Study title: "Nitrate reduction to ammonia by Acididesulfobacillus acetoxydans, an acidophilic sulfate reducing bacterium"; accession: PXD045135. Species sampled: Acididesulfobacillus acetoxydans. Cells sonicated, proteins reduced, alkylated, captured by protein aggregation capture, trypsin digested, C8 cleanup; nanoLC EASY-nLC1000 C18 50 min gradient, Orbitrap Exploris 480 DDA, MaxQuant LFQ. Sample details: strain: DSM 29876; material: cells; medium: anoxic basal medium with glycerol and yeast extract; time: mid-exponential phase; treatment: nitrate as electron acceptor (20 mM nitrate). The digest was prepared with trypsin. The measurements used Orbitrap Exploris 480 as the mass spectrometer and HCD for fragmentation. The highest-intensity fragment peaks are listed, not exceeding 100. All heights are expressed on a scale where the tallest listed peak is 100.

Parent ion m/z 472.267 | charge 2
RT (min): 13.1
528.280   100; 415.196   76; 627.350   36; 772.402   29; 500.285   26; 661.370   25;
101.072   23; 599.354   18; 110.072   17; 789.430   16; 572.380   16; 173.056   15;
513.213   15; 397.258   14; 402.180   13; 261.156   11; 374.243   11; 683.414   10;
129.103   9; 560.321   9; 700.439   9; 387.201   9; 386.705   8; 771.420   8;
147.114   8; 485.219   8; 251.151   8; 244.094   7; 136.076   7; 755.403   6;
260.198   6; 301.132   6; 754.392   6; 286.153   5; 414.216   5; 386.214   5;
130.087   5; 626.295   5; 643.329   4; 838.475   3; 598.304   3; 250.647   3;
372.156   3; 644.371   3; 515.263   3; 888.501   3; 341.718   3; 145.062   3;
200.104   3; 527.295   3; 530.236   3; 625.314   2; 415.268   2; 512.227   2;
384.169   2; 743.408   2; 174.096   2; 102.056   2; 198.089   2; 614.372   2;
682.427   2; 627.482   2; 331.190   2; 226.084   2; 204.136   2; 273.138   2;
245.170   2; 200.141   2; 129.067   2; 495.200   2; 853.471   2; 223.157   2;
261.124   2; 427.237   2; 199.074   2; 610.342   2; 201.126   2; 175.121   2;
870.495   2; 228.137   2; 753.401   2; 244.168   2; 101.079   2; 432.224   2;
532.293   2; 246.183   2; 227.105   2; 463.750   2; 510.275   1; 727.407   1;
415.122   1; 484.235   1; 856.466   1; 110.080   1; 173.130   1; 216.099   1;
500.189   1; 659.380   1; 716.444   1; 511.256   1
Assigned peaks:
m/z 147.114: y_1 +K
m/z 204.136: y_2 +G
m/z 261.156: y_3 +G
m/z 374.243: y_4 +L
m/z 572.380: y_6 +VV
m/z 700.439: y_7 +Q
m/z 173.056: b_2 +DG
m/z 244.094: b_3 +A
m/z 372.156: b_4 +Q
m/z 129.103: y_1-H2O
m/z 130.087: y_1-NH3
m/z 683.414: y_7-NH3
m/z 226.084: b_3-H2O
m/z 145.062: a_2
m/z 216.099: a_3
m/z 463.750: parent-NH3^2
m/z 101.072: imm. Q
Candidate: DGAQVVLGGK (confidence 0.90)
Modifications: none
Molecular formula: C40H70N12O14
Backbone bonds with an ion: 7 of 9
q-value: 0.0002
Source protein: Aldehyde dehydrogenase family (DEACI_1983, A0A8S0XWW4)
Residues: 344-353
Organism: Acididesulfobacillus acetoxydans
Residues whose order the peaks leave open: D1-G2
Likely also present: REEIVQTYHLK [z=3] - y_2 260.198, b_2 286.153, y_3 397.258, b_3 415.196, b_4 528.280, y_4 560.321, b_5 627.350, y_5 661.370, y_6 789.430, y_7 888.501